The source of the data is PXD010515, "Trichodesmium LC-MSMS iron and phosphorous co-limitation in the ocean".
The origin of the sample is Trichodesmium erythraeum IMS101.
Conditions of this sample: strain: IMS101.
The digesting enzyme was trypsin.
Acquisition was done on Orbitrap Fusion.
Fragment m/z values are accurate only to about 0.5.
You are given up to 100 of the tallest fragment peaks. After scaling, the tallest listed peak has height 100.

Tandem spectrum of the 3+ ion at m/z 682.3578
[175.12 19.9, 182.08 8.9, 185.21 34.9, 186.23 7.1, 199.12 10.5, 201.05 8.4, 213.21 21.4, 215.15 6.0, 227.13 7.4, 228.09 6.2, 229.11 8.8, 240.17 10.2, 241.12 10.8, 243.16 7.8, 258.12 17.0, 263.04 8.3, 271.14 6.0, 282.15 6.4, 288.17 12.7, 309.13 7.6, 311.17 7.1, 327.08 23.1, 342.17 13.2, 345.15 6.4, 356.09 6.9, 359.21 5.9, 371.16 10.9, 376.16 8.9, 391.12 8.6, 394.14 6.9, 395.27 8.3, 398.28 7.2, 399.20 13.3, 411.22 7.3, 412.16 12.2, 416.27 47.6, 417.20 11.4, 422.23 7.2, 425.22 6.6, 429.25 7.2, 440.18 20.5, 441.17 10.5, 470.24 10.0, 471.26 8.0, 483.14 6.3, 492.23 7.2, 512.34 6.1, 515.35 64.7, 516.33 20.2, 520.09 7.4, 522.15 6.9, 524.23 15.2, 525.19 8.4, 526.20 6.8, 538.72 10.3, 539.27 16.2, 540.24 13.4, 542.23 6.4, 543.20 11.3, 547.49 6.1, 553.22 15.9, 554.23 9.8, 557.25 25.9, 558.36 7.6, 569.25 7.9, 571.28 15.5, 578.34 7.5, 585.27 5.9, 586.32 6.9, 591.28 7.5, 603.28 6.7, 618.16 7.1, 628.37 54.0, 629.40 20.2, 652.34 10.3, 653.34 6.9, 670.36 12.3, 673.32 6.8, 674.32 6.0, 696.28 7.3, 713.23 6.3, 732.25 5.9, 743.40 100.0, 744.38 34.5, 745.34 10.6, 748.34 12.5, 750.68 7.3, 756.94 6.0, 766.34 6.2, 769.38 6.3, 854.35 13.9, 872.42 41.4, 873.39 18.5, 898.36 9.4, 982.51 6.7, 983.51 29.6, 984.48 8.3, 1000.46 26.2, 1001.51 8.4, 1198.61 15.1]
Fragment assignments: y1 175.12 | a2 185.21 | b2 213.21 | y4^2 258.12 | y2-17 271.14 | y2 288.17 | b3 342.17 | y3-18 398.28 | y3-17 399.20 | y3 416.27 | y3 isotope 417.20 | b4 470.24 | y4 515.35 | y4 isotope 516.33 | b5-18 539.27 | b5 557.25 | b5 isotope 558.36 | y5 628.37 | y5 isotope 629.40 | b6 670.36 | y6 743.40 | y6 isotope 744.38 | y7 872.42 | y7 isotope 873.39 | b8 898.36 | y8-18 982.51 | y8-17 983.51 | y8-17 isotope 984.48 | y8 1000.46 | y8 isotope 1001.51
Interpretation: VLEQSIIDM(ox)QEDLVQLR - very high
Mods: oxidation on M9
Chemical formula: C87H149N23O31S
Calculated monoisotopic mass: 2044.0511 Da
Precursor mass error: +0.3 ppm
Matched intensity: 54%
Cleavages seen: 14 of 16
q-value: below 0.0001
Taxon: Trichodesmium erythraeum
Observed mass: 2044.052 Da
Stretches of unproven order: V1-L2, I7-D8